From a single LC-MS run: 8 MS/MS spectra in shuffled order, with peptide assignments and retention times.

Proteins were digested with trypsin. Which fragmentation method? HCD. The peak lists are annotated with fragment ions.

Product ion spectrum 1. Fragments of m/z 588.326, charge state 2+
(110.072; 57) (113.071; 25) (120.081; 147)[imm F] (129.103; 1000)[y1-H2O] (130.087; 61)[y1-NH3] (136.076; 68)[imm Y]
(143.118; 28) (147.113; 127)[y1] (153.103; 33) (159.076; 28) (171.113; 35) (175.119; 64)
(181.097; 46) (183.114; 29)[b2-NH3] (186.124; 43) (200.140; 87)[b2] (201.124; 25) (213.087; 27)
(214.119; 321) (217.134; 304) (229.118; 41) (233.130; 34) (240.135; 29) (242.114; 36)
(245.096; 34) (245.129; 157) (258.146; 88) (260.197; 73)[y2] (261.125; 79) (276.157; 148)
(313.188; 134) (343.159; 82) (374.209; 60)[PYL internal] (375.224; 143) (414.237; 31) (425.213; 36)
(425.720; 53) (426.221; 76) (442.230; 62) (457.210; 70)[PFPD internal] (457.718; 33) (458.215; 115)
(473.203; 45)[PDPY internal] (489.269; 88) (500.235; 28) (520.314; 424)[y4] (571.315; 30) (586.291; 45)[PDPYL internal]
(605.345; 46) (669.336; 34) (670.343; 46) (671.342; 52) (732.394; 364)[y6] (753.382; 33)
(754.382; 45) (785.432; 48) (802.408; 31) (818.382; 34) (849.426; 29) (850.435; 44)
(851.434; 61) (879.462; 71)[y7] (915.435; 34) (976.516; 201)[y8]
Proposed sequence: AKPFPDPYLK - 0.99
Elution time: 29.0 minutes

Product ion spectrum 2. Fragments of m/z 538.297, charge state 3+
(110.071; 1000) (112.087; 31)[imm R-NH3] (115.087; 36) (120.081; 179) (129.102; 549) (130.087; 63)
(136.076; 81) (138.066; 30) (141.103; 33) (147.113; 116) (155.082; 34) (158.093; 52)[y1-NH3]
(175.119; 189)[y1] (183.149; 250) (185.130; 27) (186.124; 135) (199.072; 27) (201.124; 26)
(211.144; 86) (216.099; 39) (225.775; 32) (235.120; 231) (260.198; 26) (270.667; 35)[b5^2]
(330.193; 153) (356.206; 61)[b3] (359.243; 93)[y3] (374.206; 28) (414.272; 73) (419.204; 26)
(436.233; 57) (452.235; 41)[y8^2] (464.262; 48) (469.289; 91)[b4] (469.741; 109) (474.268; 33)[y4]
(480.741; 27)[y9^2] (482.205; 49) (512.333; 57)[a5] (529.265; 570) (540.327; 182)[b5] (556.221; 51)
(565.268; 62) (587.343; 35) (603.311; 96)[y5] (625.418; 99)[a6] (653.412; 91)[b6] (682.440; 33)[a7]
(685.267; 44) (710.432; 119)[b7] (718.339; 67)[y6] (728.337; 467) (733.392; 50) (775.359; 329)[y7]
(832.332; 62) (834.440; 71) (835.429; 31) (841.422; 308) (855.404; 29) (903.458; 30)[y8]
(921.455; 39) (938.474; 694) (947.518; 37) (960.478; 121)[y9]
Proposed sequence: RAQLALGKGDEDLAR - 0.99
Looks chimeric with: HPIYENFR (2+), giving b2 235.120, y3 436.233, y5 728.337, y6 841.422, y7 938.474
Elution time: 21.6 minutes

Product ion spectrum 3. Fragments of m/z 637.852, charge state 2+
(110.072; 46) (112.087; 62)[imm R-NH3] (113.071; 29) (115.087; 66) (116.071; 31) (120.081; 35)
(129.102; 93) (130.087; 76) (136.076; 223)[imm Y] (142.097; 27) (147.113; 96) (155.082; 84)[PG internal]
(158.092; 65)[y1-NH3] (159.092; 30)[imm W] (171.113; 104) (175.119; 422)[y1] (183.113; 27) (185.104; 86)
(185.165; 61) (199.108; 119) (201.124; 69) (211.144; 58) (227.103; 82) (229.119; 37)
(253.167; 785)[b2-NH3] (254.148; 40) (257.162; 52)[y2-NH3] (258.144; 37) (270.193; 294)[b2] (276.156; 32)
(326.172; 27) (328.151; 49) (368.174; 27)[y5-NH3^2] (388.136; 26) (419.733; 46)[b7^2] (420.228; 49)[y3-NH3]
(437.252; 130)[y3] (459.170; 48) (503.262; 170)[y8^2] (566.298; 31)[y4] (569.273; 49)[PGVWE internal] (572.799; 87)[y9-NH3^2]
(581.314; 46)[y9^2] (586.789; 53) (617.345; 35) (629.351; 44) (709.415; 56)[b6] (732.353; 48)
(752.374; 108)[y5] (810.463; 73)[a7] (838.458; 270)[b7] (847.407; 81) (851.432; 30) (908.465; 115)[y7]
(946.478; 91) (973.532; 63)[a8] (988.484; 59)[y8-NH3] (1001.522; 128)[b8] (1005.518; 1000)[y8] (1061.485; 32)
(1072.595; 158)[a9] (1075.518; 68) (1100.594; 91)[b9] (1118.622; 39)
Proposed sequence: LRPGVWEYVR - 0.99
Elution time: 33.8 minutes

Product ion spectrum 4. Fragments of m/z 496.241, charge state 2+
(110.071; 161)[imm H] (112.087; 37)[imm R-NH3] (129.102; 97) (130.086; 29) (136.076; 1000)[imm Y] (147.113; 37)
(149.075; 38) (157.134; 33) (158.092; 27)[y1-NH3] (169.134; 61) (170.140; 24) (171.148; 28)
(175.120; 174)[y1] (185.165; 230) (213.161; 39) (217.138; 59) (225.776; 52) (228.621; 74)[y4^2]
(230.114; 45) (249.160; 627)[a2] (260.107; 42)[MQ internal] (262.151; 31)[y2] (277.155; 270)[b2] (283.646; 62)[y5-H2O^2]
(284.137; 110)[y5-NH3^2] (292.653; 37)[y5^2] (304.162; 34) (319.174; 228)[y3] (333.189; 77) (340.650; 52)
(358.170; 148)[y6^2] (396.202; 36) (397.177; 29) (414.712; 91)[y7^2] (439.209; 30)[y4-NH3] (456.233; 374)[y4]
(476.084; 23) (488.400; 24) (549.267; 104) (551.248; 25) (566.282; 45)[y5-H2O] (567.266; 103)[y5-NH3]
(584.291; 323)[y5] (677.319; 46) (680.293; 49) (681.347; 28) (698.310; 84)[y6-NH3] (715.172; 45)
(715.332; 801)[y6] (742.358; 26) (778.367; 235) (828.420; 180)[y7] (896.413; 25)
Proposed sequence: YLMQHGSR - 0.99
Elution time: 11.8 minutes

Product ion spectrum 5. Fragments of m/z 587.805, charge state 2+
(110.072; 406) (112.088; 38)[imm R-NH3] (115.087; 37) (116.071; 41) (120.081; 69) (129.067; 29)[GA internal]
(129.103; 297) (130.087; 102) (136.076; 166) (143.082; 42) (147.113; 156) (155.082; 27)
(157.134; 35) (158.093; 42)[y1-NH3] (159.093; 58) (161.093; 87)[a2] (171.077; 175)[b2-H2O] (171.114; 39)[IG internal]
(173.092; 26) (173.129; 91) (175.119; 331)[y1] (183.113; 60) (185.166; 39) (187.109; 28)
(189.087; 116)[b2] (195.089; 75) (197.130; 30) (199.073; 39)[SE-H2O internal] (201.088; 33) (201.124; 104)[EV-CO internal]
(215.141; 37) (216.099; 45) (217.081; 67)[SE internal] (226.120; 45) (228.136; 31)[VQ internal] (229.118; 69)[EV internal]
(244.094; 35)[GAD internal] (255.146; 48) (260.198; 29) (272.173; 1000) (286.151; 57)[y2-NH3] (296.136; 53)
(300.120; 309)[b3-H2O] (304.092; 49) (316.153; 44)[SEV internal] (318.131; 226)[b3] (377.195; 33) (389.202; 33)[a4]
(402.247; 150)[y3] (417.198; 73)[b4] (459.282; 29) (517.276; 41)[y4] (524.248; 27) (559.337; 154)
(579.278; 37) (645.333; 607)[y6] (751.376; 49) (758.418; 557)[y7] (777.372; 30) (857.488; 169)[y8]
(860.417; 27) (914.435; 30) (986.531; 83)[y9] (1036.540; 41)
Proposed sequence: TSEVIGADVQR - 0.99
Elution time: 23.9 minutes

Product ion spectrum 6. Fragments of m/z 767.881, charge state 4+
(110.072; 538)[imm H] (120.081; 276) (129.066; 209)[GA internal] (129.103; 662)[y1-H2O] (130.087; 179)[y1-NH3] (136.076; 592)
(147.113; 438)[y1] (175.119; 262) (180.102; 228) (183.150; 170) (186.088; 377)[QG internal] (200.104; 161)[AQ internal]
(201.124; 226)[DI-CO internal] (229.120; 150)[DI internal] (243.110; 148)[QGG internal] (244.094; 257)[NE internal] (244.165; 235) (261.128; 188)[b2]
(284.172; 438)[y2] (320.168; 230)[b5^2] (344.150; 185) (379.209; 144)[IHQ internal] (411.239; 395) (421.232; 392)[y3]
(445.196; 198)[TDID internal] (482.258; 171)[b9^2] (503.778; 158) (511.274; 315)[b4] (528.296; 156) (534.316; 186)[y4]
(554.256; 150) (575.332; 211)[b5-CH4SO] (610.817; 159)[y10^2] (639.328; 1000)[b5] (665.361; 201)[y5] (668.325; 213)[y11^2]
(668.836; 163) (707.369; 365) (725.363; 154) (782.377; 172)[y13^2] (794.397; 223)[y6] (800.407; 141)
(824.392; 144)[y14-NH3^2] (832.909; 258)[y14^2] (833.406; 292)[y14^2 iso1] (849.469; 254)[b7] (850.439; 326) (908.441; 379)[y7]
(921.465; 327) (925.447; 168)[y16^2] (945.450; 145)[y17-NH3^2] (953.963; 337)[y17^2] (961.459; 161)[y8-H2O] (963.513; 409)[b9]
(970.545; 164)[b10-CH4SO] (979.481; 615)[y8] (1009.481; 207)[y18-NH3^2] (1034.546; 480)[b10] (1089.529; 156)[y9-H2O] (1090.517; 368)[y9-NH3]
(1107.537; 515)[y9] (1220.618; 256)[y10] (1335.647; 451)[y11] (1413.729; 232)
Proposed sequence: IM[Oxidation]IHQPLGGAQGGQTDIDIQANEMLHHK - 0.99
Elution time: 38.6 minutes

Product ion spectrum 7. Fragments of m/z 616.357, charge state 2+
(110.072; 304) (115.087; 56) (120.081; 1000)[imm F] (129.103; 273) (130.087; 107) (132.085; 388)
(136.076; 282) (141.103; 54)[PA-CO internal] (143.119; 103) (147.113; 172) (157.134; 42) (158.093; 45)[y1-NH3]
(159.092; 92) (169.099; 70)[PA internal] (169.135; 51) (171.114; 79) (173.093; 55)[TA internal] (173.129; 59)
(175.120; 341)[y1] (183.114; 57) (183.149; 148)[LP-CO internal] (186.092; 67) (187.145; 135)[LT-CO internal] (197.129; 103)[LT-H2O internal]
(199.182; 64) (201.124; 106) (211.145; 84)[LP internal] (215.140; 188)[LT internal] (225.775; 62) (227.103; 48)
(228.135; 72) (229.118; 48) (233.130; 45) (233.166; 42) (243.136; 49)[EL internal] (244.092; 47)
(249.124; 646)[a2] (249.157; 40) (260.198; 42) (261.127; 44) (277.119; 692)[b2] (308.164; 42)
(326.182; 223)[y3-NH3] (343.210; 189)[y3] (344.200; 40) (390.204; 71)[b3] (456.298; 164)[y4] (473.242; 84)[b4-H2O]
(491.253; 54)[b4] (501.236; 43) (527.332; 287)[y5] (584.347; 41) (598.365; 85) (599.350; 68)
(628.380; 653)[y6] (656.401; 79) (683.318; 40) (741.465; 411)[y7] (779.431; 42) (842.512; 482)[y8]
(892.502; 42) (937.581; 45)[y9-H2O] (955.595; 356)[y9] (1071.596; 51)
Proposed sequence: FELTLTALPAR - 0.99
Elution time: 54.2 minutes

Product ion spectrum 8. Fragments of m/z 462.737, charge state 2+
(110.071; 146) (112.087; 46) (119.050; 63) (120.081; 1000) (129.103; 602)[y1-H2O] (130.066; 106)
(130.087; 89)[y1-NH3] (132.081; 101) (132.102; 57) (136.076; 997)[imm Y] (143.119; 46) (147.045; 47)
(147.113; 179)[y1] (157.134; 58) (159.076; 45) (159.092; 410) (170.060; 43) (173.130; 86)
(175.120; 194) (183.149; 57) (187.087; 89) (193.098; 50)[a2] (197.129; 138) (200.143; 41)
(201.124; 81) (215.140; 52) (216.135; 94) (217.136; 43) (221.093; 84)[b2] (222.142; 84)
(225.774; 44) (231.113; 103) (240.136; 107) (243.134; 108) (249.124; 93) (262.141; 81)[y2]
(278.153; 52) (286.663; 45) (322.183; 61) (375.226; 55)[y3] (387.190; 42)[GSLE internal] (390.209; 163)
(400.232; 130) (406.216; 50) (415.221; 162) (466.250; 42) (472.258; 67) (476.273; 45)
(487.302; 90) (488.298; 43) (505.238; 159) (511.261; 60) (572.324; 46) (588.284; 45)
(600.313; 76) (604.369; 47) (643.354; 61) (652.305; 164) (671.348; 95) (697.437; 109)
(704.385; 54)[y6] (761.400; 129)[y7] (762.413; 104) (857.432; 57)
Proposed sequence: YGSLELDK - 0.98
Elution time: 26.7 minutes